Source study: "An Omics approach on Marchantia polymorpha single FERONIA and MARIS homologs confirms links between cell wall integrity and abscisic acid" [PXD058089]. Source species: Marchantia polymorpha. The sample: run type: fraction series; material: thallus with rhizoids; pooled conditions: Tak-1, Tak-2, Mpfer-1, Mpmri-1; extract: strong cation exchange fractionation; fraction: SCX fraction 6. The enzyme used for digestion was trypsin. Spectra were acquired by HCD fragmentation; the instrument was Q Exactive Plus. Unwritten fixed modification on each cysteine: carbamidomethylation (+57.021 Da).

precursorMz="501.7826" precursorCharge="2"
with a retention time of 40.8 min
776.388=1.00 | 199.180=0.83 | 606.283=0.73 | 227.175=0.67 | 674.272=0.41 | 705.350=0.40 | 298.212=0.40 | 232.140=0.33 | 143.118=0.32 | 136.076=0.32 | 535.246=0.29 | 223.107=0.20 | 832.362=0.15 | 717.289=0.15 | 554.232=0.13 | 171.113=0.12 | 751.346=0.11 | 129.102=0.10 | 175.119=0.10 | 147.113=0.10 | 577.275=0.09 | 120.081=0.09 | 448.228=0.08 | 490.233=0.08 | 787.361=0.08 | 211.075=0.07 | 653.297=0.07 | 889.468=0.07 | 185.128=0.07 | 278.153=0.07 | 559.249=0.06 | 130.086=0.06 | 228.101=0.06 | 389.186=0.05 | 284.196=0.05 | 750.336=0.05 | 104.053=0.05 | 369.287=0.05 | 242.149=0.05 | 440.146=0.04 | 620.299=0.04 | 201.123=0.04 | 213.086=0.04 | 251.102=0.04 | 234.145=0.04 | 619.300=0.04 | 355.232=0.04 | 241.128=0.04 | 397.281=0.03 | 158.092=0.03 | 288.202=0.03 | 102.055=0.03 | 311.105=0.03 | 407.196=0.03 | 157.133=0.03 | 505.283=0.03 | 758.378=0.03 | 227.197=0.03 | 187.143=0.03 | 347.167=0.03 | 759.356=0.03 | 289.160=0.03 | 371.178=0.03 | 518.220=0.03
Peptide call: LLAVASTDGR
Match probability: 0.99
Alternatives: none found
Molecular formula: C42H75N13O15; Intensity explained: 64%; Cleavages seen: 8 of 9; Protein: V-SNARE coiled-coil homology domain-containing protein (AXG93_4776s1060, A0A176VS82); Species: Marchantia polymorpha; Order taken from the database: S6-T7
Assigned peaks: AV-CO internal = 143.118, LA-CO internal = 157.133, y1-NH3 = 158.092, AV internal = 171.113, y1 = 175.119, LA internal = 185.128, a2 = 199.180, b2 = 227.175, y2 = 232.140, AVA internal = 242.149, LAV internal = 284.196, b3 = 298.212, y3 = 347.167, LAVA internal = 355.232, a4 = 369.287, b4 = 397.281, y5-NH3 = 518.220, y5 = 535.246, y6 = 606.283, y7 = 705.350, y8-H2O = 758.378, y8-NH3 = 759.356, y8 = 776.388, y9 = 889.468